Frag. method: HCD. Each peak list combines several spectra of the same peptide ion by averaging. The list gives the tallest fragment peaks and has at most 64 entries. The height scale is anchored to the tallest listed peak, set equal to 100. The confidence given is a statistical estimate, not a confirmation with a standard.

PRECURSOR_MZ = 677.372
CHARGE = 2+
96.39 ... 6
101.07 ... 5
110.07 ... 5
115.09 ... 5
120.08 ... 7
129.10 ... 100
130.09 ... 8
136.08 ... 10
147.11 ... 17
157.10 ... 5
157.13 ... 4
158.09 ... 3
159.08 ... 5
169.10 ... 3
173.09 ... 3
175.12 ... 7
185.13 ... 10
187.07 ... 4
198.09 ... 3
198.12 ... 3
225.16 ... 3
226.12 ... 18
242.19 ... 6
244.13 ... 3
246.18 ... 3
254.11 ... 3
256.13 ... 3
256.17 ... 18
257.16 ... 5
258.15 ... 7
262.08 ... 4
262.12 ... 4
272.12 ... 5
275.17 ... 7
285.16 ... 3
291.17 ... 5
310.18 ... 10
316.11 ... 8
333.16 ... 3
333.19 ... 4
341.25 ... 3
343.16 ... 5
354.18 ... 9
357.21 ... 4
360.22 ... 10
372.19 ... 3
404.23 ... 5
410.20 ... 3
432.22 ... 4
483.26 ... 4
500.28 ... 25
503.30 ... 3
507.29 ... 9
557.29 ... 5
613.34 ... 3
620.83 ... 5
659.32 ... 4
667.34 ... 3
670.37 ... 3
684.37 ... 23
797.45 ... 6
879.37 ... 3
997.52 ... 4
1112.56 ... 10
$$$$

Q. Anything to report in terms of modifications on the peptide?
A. No.

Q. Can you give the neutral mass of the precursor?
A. Take the m/z, subtract 1.00728, multiply what remains by 2, and you get 1352.729 Da.

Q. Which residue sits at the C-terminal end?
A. Lysine (K)

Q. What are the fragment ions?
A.
147.11,y1 +K
275.17,y2 +Q
500.28,y4 +PQ
684.37,y6 +PS
797.45,y7 +L
997.52,y9 +AE
1112.56,y10 +D
620.83,y11²⁺ +K
242.19,b2 +IK
357.21,b3 +D
557.29,b5 +AE
670.37,b6 +L
129.10,y1-H2O
130.09,y1-NH3
257.16,y2-H2O
258.15,y2-NH3
483.26,y4-NH3
667.34,y6-NH3
225.16,b2-NH3
316.11,internal DAE
354.18,internal PQQ
410.20,internal PSPQ
101.07,Q immonium

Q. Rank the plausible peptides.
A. IKDAELPSPQQK (0.99)

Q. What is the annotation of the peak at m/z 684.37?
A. The ion y6 gives the peak at m/z 684.37; it corresponds to the last 6 residues (PSPQQK), charge 1+.

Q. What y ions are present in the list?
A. y1, y2, y4, y6, y7, y9, y10 and y11.

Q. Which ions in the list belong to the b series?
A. b2, b3, b5 and b6.